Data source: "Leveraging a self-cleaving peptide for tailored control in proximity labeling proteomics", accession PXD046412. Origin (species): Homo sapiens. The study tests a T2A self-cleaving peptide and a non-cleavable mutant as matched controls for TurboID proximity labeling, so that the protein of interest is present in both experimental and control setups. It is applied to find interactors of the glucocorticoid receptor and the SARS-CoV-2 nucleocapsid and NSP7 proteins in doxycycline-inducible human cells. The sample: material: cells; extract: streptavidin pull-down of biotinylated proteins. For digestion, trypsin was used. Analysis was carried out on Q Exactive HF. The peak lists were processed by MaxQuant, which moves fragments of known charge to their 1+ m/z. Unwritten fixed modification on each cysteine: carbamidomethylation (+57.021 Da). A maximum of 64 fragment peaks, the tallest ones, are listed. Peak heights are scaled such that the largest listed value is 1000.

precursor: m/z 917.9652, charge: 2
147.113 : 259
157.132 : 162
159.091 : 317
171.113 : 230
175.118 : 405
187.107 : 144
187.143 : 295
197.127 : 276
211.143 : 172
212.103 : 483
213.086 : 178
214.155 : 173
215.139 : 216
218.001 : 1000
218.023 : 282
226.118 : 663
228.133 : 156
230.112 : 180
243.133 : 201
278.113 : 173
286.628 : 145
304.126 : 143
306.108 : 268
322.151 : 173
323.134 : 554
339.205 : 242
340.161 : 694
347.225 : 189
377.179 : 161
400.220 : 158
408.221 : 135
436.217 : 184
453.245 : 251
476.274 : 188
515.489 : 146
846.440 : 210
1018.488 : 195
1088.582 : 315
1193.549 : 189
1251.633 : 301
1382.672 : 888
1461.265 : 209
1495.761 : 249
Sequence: NPQIMYLEQELESLK
Chance of being right: 0.99
Modifications: none
Chemical formula: C81H131N19O27S
Mass error: -1.3 ppm
Cleavages seen: 9 of 14
Source protein: Microtubule-associated tumor suppressor 1 (MTUS1, Q9ULD2)
Taxon: Homo sapiens
Observed mass: 1833.916 Da
Assigned peaks: 147.113: y(1), 212.103: b(2), 215.139: internal LE-CO, 226.118: internal PQ, 243.133: internal LE, 322.151: b(3)-H2O, 323.134: b(3)-NH3, 339.205: internal PQI, 340.161: b(3), 347.225: y(3), 436.217: b(4)-NH3, 453.245: b(4), 476.274: y(4), 846.440: y(7), 1088.582: y(9), 1251.633: y(10), 1382.672: y(11), 1495.761: y(12)